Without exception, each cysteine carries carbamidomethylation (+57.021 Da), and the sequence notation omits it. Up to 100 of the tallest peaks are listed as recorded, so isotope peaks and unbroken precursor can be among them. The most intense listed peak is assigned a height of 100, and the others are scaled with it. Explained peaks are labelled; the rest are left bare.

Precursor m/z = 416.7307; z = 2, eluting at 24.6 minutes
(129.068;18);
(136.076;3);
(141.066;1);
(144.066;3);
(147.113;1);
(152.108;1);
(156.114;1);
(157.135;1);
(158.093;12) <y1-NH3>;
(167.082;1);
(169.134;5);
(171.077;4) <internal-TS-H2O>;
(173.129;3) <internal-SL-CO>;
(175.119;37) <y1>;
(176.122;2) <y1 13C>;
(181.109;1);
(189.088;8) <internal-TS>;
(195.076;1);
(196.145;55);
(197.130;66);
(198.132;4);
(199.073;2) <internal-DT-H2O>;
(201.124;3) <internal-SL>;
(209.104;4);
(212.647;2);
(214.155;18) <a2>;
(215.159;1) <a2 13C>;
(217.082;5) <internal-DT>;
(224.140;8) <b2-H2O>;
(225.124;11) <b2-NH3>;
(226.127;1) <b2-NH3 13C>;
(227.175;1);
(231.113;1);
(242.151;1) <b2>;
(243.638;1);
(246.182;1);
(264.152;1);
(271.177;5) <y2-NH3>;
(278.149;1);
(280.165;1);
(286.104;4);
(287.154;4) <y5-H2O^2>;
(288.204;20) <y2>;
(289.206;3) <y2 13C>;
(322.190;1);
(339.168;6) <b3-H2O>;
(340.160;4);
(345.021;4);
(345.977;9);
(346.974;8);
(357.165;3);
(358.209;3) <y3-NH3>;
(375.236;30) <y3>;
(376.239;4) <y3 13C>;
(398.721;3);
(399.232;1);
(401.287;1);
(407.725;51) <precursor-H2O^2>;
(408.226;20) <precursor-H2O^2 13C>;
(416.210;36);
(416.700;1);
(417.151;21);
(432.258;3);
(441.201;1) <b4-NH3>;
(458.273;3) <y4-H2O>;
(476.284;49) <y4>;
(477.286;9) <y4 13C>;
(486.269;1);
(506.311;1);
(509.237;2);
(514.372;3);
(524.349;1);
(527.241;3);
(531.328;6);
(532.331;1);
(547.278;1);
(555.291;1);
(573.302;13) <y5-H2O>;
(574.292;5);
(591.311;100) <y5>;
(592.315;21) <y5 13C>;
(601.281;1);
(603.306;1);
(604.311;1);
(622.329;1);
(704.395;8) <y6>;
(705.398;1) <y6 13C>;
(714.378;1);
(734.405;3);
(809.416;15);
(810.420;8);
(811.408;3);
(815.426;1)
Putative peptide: QIDTSLR [0.99]
Mass error: +2.2 ppm
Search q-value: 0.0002
Protein: ATP synthase subunit delta (atpH, Q57B85)
Protein positions: 166-172
Species: Brucella abortus
Precursor neutral mass: 831.447 Da
Order taken from the database: none

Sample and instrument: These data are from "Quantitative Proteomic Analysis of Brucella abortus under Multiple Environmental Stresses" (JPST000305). The origin of the sample is Brucella abortus. Sample details: strain: 104-M; material: cells. Proteolytic enzyme: trypsin. Run on Q Exactive.